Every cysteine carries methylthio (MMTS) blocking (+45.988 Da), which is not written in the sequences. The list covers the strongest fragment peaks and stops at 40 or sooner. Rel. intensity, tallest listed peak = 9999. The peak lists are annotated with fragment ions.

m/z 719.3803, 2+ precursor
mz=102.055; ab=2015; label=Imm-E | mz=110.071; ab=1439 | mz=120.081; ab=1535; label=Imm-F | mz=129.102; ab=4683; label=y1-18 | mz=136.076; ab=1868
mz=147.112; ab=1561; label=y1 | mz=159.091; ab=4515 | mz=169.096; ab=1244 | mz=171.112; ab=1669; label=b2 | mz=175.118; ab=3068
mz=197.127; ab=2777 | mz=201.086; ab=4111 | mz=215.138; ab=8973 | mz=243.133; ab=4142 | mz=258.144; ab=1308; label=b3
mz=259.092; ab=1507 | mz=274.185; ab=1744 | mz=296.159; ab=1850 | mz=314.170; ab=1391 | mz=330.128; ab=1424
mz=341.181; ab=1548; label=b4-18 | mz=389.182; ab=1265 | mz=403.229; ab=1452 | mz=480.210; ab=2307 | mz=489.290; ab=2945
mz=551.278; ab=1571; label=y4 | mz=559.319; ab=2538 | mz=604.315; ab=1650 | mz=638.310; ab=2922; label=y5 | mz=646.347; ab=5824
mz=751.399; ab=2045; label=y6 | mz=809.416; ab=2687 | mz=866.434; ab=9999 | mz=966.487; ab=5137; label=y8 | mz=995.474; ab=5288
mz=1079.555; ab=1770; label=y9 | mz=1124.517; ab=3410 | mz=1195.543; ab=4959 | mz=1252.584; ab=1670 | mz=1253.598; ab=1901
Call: IGSTLSQLSFQEK
Confidence: near certain
PTMs: none
Elemental formula: C63H104N16O22
Theoretical neutral mass: 1436.7511 Da
Matched intensity: 24%
Residues whose order the peaks leave open: I1-G2, S6-Q7, F10-E12

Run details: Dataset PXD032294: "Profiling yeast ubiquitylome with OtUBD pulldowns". The material is from Saccharomyces cerevisiae. The sample: material: whole cell lysate, affinity pulldown eluate; medium: YPD; time: mid-exponential phase. The protease used was trypsin. These spectra were measured on Q Exactive.